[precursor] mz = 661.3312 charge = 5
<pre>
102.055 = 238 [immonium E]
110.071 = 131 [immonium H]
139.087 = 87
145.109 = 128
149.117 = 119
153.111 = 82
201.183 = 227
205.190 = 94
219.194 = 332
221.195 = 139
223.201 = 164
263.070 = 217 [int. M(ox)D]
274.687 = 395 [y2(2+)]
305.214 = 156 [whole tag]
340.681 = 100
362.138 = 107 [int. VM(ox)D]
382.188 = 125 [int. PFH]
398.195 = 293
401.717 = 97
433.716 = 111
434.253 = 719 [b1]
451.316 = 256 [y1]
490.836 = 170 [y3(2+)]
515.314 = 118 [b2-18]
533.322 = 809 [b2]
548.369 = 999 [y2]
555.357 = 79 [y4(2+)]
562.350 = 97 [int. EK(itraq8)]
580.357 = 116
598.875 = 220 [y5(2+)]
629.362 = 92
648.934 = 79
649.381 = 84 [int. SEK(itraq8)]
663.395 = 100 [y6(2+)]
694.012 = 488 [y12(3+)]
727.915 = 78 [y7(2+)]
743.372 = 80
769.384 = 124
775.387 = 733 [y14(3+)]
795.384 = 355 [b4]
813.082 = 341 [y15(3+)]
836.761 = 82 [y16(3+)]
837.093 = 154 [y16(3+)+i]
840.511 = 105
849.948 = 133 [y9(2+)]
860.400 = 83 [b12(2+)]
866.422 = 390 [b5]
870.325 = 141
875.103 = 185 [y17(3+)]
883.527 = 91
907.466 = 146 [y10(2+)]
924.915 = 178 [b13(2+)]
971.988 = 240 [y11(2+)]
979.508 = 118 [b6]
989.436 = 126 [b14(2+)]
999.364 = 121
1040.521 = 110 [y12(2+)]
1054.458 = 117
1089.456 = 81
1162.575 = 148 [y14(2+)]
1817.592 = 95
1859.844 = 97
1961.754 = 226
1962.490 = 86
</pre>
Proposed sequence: (itraq8)-EVM(ox)DALPFHEDDEEESEK(itraq8)PK(itraq8) (confidence 99%)
Modifications: an iTRAQ 8-plex tag on the N-terminus, oxidation on M3, an iTRAQ 8-plex tag on K18 and an iTRAQ 8-plex tag on K20 | Formula: C122[13C]21H224N33[15N]3O50S | Theoretical neutral mass: 3301.6428 Da | Error: -7.0 ppm | Cleavages seen: 18 of 19 | Residues whose order the peaks leave open: P7-F8

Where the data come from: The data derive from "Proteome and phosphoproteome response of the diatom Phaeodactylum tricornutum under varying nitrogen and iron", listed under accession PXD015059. Source organism: Phaeodactylum tricornutum. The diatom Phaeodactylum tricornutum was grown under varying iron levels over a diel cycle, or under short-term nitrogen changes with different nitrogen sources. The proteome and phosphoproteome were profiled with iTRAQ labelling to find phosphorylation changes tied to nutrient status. Experimental condition: material: cells; fraction: fraction 2. For these measurements the instrument was LTQ Orbitrap Velos.